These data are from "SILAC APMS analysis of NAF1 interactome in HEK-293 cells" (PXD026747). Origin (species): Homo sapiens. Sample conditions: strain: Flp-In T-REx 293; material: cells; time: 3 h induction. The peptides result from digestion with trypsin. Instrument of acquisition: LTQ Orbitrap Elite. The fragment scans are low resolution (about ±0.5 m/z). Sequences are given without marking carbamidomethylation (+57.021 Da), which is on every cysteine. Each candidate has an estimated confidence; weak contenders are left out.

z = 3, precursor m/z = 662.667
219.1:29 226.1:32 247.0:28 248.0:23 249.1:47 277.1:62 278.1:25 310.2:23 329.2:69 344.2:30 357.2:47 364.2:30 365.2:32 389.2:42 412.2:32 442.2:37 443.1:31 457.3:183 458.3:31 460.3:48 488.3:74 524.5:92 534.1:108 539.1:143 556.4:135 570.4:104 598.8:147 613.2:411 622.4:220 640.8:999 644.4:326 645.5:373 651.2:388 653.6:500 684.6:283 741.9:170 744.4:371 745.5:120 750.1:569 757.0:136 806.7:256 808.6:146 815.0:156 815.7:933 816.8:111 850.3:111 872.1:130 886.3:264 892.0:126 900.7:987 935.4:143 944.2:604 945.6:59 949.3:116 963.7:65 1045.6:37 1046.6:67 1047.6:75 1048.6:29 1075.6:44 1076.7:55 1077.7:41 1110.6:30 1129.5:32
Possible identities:
* VSGLMMANHTSISSLFER[+6.0201] | 99%
Formula: C78[13C]6H138N24O27S2
Monoisotopic mass: 1984.9806 Da
Intensity explained: 42%
Order not fixed by the main ion series: A7-H9, T10-S11, E17-R18
Fragment annotation: b3-18 = 226.1, y2 = 310.2, b4 = 357.2, y3 = 457.3, y3 M+1 = 458.3, a5 = 460.3, b5 = 488.3, b11-18^2 = 556.4, y4 = 570.4, y12^2 = 684.6, y6 = 744.4, y6 M+1 = 745.5, y13^2 = 750.1, y14^2 = 815.7, y15^2 = 872.1, y16^2 = 900.7, y17^2 = 944.2, y9 = 1045.6, b11 = 1129.5